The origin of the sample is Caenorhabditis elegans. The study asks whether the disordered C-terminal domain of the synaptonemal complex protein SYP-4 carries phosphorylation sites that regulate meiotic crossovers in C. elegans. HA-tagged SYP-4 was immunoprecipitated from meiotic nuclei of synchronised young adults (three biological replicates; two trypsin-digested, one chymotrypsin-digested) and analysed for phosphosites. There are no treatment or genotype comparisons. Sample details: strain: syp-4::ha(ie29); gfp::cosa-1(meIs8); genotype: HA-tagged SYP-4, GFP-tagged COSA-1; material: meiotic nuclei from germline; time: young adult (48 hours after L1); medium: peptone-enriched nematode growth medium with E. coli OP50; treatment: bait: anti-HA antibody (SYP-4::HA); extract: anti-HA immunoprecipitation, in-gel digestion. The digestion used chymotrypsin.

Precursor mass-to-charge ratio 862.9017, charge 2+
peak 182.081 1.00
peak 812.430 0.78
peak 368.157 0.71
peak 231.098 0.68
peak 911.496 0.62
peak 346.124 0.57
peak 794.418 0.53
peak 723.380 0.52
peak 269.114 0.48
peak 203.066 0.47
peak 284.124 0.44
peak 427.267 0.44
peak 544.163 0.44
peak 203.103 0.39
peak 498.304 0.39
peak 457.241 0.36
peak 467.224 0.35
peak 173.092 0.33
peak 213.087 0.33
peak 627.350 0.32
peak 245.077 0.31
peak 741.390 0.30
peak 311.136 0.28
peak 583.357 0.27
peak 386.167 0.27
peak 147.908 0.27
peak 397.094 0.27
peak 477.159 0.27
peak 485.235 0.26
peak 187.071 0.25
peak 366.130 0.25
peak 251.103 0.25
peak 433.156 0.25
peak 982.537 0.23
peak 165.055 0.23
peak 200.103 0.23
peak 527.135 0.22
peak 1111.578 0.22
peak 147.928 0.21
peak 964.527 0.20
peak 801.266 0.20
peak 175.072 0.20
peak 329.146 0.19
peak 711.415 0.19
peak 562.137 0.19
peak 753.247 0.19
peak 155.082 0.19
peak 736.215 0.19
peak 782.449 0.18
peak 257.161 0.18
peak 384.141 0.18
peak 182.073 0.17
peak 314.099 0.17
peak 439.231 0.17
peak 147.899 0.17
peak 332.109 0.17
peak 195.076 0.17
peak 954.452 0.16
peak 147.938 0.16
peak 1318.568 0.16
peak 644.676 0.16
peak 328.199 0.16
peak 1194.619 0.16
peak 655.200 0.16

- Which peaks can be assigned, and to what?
  182.081 → y1
269.114 → y2
384.141 → y3
329.146 → b3
386.167 → b4
485.235 → b5
741.390 → b7
812.430 → b8
911.496 → b9
982.537 → b10
1111.578 → b11
251.103 → y2-H2O
366.130 → y3-H2O
311.136 → b3-H2O
368.157 → b4-H2O
467.224 → b5-H2O
723.380 → b7-H2O
794.418 → b8-H2O
964.527 → b10-H2O
1194.619 → b12-H2O
173.092 → a2
457.241 → a5
175.072 → internal DS-CO
200.103 → internal AQ
203.066 → internal DS
203.103 → internal ET-CO
213.087 → internal ET-H2O
231.098 → internal ET
245.077 → internal ED
257.161 → internal KQ
314.099 → internal EDS-H2O
328.199 → internal KQA
332.109 → internal EDS
346.124 → internal TED
427.267 → internal VKQA
433.156 → internal TEDS

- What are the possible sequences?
  EAQGVKQAVAETEDSY
Posterior probability: 99%

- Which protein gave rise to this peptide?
  Signal recognition particle subunit SRP72 (srpa-72, P91240), residues 156 to 171.

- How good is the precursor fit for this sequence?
  Calculated m/z: 862.9023; error: -0.7 ppm.

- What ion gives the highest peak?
  The signal at m/z 182.081 is annotated y1: the last residue (Y), charge 1+.